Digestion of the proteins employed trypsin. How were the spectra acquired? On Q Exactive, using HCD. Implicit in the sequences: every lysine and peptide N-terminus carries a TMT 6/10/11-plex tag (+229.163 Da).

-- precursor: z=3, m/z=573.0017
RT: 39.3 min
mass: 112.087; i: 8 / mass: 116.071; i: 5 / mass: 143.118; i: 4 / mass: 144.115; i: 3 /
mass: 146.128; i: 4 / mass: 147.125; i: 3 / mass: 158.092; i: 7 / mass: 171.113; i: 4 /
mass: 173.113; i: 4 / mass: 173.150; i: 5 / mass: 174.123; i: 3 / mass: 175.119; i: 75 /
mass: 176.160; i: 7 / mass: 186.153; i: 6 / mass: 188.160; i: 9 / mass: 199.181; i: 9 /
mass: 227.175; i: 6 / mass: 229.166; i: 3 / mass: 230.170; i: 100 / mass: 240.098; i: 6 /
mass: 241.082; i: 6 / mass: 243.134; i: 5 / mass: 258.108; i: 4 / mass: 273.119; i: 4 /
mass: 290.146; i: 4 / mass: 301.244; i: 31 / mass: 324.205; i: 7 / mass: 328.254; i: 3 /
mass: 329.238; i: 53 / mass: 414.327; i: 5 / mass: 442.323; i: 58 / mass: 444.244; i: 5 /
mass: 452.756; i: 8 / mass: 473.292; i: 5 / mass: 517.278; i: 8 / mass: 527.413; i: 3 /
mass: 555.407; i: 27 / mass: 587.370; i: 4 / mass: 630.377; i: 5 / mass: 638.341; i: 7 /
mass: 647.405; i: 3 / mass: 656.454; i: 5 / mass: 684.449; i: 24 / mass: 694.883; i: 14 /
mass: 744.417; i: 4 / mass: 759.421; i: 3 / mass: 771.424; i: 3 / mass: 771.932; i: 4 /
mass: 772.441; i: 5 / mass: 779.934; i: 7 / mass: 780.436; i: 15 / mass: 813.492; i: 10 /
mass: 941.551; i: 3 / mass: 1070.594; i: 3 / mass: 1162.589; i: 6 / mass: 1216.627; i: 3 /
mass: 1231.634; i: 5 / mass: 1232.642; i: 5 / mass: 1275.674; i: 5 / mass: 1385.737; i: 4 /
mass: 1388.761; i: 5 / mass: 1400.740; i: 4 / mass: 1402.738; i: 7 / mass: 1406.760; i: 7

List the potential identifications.
VLLEEQEKDR [99%]

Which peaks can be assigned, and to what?
y1 +R (175.119), y2 +D (290.146), y3 +K (647.405), y3++ (324.205), y5++ +QE (452.756), y6++ +E (517.278), y7 +E (1162.589), y8 +L (1275.674), y8++ (638.341), y9 +L (1388.761), y9++ (694.883), b1 +V (329.238), b2 +L (442.323), b3 +L (555.407), b4 +E (684.449), b5 +E (813.492), b6 +Q (941.551), b7 +E (1070.594), y1-NH3 (158.092), y2-NH3 (273.119), y3-NH3 (630.377), y4-NH3 (759.421), y5-NH3++ (444.244), a1 (301.244), a2 (414.327), a3 (527.413), a4 (656.454), LL-CO internal (199.181), LL internal (227.175), EQ-H2O internal (240.098), LE internal (243.134), EQ internal (258.108), KD internal (473.292), immonium R-NH3 (112.087), tag ion (230.170)

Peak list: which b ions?
b1, b2, b3, b4, b5, b6 and b7.

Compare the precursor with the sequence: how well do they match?
The computed m/z is 573.0014; the error is therefore +0.5 ppm.